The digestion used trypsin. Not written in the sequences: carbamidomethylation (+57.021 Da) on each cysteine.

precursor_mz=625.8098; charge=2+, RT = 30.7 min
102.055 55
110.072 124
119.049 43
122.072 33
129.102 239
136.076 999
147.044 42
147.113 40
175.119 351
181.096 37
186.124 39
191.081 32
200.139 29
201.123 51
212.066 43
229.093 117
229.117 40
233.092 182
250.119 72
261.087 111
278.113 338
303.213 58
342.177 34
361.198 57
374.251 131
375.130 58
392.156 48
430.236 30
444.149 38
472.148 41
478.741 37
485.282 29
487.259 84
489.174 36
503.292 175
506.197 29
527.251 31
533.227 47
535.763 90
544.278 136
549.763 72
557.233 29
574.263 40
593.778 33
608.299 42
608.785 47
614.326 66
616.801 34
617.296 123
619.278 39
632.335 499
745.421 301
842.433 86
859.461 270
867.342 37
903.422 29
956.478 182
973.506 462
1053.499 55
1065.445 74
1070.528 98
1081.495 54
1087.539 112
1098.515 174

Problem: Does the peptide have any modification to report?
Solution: No.

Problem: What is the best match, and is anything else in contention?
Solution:
1. YNNNLEEAKR (secure, 99%)

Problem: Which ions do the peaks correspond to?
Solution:
| m/z | ion |
|---|---|
| 175.119 | y1 |
| 303.213 | y2 |
| 374.251 | y3 |
| 503.292 | y4 |
| 632.335 | y5 |
| 745.421 | y6 |
| 859.461 | y7 |
| 430.236 | y7^2+ |
| 973.506 | y8 |
| 487.259 | y8^2+ |
| 1087.539 | y9 |
| 544.278 | y9^2+ |
| 278.113 | b2 |
| 392.156 | b3 |
| 506.197 | b4 |
| 619.278 | b5 |
| 485.282 | y4-H2O |
| 614.326 | y5-H2O |
| 842.433 | y7-NH3 |
| 956.478 | y8-NH3 |
| 478.741 | y8-NH3^2+ |
| 1070.528 | y9-NH3 |
| 535.763 | y9-NH3^2+ |
| 261.087 | b2-NH3 |
| 375.130 | b3-NH3 |
| 489.174 | b4-NH3 |
| 250.119 | a2 |
| 616.801 | parent-H2O^2+ |
| 617.296 | parent-NH3^2+ |
| 200.139 | internal-AK |
| 229.093 | internal-NN |
| 342.177 | internal-NNL |
| 102.055 | immonium E |
| 136.076 | immonium Y |

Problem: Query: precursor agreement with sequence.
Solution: The calculated m/z is 625.8098, so the error is -0.1 ppm.